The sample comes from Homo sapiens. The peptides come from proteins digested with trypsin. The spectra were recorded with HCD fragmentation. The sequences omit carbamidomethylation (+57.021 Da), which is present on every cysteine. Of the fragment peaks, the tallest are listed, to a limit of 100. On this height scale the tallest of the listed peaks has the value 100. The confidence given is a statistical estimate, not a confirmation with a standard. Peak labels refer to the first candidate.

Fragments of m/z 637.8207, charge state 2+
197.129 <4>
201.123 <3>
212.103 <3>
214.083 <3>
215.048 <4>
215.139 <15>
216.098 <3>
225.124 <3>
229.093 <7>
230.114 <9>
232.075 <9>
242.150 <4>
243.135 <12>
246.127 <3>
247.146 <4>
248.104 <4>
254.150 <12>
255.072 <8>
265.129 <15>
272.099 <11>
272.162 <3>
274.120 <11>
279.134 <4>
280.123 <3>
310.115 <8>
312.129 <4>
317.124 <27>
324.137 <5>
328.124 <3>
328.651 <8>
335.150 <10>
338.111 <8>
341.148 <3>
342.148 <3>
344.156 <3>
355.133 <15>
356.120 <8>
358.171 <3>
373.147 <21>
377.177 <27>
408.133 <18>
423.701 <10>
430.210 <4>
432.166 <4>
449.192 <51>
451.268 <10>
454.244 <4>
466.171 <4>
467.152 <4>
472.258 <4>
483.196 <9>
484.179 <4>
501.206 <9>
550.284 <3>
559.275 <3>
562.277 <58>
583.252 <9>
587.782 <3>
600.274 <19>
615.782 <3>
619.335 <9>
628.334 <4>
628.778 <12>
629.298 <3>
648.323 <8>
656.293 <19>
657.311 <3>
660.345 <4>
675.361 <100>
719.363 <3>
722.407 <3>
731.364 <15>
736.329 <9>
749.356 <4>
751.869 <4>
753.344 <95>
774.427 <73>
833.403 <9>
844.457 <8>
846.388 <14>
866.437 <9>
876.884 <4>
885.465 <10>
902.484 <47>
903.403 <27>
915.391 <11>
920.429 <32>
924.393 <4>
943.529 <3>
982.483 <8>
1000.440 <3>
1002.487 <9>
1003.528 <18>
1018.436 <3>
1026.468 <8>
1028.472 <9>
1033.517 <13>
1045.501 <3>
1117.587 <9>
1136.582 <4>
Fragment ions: 335.150 [y2]; 449.192 [y3]; 562.277 [y4]; 675.361 [y5]; 774.427 [y6]; 902.484 [y7]; 1003.528 [y8]; 1117.587 [y9]; 272.099 [b2]; 373.147 [b3]; 501.206 [b4]; 600.274 [b5]; 432.166 [y3-NH3]; 885.465 [y7-NH3]; 550.284 [y9-H2O²⁺]; 255.072 [b2-NH3]; 355.133 [b3-H2O]; 356.120 [b3-NH3]; 483.196 [b4-H2O]; 484.179 [b4-NH3]; 583.252 [b5-NH3]; 629.298 [prec-NH3²⁺]; 212.103 [internal TQ-H2O]; 216.098 [internal NT]; 230.114 [internal TQ]; 344.156 [internal NTQ]
Call: [+43.0058]-NNTQVLINCR
Confidence: very high, 99%
Not ruled out: none close
Elemental formula: C50H87N19O18S
Error: +5.6 ppm
Cleavages seen: 8 of 9
Source protein: Small nuclear ribonucleoprotein Sm D2 (SNRPD2, P62316)
Precursor neutral mass: 1273.627 Da